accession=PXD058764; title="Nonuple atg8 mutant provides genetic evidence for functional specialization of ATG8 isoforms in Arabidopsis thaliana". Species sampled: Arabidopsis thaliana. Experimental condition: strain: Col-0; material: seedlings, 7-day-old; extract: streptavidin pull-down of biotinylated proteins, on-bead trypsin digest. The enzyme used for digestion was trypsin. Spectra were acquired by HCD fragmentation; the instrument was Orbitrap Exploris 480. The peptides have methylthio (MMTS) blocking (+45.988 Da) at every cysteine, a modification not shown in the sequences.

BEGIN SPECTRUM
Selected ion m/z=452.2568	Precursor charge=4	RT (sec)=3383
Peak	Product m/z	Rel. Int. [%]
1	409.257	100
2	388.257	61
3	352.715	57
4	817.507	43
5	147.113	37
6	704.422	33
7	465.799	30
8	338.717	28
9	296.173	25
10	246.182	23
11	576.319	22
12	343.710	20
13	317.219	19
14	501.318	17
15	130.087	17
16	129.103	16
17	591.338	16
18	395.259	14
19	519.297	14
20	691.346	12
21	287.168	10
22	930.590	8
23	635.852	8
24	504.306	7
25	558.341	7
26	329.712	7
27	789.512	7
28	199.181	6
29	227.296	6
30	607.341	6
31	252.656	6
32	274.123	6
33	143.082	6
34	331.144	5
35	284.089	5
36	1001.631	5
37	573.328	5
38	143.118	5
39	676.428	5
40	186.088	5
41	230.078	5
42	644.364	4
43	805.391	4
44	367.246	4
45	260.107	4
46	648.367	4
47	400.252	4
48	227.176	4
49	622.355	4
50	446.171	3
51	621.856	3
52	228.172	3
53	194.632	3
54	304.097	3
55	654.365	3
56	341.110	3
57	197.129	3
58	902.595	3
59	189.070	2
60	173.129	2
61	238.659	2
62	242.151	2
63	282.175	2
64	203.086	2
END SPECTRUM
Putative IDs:
1. RPIHSILIANN[Deamidated]GMAAVK: 99%
Mods: deamidation on N11
Elemental formula: C79H136N24O22S
Calculated mass: 1804.9982 Da
Backbone bonds with an ion: 14 of 16
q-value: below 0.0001
Order not fixed by the main ion series: R1-I3
Marked peaks:
ion	m/z
y1	147.113
y2	246.182
y3	317.219
y4	388.257
y4++	194.632
y5	519.297
y6	576.319
y7	691.346
y8	805.391
b3	367.246
b4	504.306
b4++	252.656
b5	591.338
b5++	296.173
b6	704.422
b6++	352.715
b7	817.507
b7++	409.257
b8	930.590
b8++	465.799
b9	1001.631
b9++	501.318
b10++	558.341
b12++	644.364
y1-H2O	129.103
y1-NH3	130.087
y2-H2O	228.172
b5-H2O	573.328
b5-H2O++	287.168
b6-H2O++	343.710
b7-H2O++	400.252
b11-NH3++	607.341
b12-NH3++	635.852
a6	676.428
a7	789.512
a8	902.595
AA internal	143.082
AN internal	186.088
GM internal	189.070
IL-CO internal	199.181
MA internal	203.086
IL internal	227.176
NN[Deamidated] internal	230.078
AAV internal	242.151
GMA internal	260.107
MAA internal	274.123
N[Deamidated]GM internal	304.097
GMAA internal	331.144